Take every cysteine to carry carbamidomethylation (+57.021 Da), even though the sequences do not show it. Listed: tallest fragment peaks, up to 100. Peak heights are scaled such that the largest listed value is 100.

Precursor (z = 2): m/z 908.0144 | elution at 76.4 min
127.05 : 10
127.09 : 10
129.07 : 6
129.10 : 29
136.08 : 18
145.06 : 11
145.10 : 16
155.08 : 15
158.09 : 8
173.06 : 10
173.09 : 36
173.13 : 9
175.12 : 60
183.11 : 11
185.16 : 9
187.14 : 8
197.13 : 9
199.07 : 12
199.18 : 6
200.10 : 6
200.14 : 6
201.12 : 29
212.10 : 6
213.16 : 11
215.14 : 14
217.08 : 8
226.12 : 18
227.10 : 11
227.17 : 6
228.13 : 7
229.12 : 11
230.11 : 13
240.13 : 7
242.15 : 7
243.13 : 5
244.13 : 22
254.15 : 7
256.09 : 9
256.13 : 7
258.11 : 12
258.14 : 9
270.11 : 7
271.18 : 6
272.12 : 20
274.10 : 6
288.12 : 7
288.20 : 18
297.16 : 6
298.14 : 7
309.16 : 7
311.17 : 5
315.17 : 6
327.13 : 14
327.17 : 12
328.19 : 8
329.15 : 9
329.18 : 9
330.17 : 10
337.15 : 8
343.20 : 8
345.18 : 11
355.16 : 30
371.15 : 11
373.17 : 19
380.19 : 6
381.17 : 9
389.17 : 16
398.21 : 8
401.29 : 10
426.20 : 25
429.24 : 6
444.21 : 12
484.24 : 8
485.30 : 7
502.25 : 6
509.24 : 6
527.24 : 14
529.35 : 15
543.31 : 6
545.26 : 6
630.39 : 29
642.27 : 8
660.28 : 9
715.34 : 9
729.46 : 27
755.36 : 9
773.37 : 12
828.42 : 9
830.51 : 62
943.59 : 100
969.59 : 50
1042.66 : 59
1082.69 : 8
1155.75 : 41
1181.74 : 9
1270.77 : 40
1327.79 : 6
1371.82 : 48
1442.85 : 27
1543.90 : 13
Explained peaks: 175.12 -> y1, 288.20 -> y2, 401.29 -> y3, 529.35 -> y4, 630.39 -> y5, 729.46 -> y6, 830.51 -> y7, 943.59 -> y8, 1042.66 -> y9, 1155.75 -> y10, 1270.77 -> y11, 1371.82 -> y12, 1442.85 -> y13, 1543.90 -> y14, 173.06 -> b2, 272.12 -> b3, 373.17 -> b4, 444.21 -> b5, 545.26 -> b6, 660.28 -> b7, 773.37 -> b8, 158.09 -> y1-NH3, 271.18 -> y2-NH3, 355.16 -> b4-H2O, 426.20 -> b5-H2O, 527.24 -> b6-H2O, 642.27 -> b7-H2O, 755.36 -> b8-H2O, 145.06 -> a2, 244.13 -> a3, 345.18 -> a4, 145.10 -> int TA-CO, 155.08 -> int TA-H2O, 173.09 -> int TA, 173.13 -> int VT-CO, 183.11 -> int VT-H2O, 185.16 -> int LV-CO, 187.14 -> int LT-CO, 197.13 -> int LT-H2O, 199.07 -> int TD-H2O, 199.18 -> int IL-CO, 201.12 -> int VT, 212.10 -> int TQ-H2O, 213.16 -> int LV, 215.14 -> int LT, 217.08 -> int TD, 227.17 -> int IL, 229.12 -> int DL, 230.11 -> int TQ, 240.13 -> int GVT-H2O, 242.15 -> int QI, 258.14 -> int GVT, 270.11 -> int ATD-H2O, 288.12 -> int ATD, 328.19 -> int DLV, 330.17 -> int TDL, 343.20 -> int TQI, 389.17 -> int TATD, 429.24 -> int TDLV
Candidate sequences: {"(fo)-SGVTATDLVLTVTQILR": "45%", "SGVT(fo)ATDLVLTVTQILR": "20%"}
Localization is not certain.

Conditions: Protease: trypsin. Precursor fragmentation: HCD.